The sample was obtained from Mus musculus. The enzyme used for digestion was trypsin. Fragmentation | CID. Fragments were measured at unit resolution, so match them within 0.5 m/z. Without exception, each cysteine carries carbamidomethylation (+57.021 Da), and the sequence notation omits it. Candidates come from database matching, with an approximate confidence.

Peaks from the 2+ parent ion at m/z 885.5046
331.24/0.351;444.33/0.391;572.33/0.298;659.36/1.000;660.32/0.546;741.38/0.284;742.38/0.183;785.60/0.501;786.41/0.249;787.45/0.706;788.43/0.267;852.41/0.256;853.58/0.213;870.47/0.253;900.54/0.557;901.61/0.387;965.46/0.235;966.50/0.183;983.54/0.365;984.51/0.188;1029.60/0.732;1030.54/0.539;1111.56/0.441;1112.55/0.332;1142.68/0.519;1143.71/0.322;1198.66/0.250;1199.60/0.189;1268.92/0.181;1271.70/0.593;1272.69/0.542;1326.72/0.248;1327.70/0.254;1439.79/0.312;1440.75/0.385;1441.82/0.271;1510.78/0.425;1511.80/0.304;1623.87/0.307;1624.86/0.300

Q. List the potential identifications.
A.
- TVQGLEIELQSQLALK: 99%

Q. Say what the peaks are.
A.
- 331.24: y3
- 444.33: y4
- 572.33: y5
- 659.36: y6
- 660.32: y6 M+1
- 741.38: b7
- 785.60: y14++
- 787.45: y7
- 788.43: y7 M+1
- 852.41: b8-H2O
- 870.47: b8
- 900.54: y8
- 901.61: y8 M+1
- 965.46: b9-H2O
- 983.54: b9
- 984.51: b9 M+1
- 1029.60: y9
- 1030.54: y9 M+1
- 1111.56: b10
- 1112.55: b10 M+1
- 1142.68: y10
- 1143.71: y10 M+1
- 1198.66: b11
- 1199.60: b11 M+1
- 1271.70: y11
- 1272.69: y11 M+1
- 1326.72: b12
- 1327.70: b12 M+1
- 1439.79: b13
- 1441.82: y13
- 1510.78: b14
- 1511.80: b14 M+1
- 1623.87: b15
- 1624.86: b15 M+1

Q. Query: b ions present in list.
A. b7, b8, b9, b10, b11, b12, b13, b14 and b15.

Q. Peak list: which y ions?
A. y3, y4, y5, y6, y7, y8, y9, y10, y11, y13 and y14.

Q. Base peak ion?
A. m/z 659.36 is y6: the last 6 residues (SQLALK), charge 1+.

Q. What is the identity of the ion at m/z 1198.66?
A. m/z 1198.66 is labelled b11, which refers to the first 11 residues (TVQGLEIELQS), charge 1+.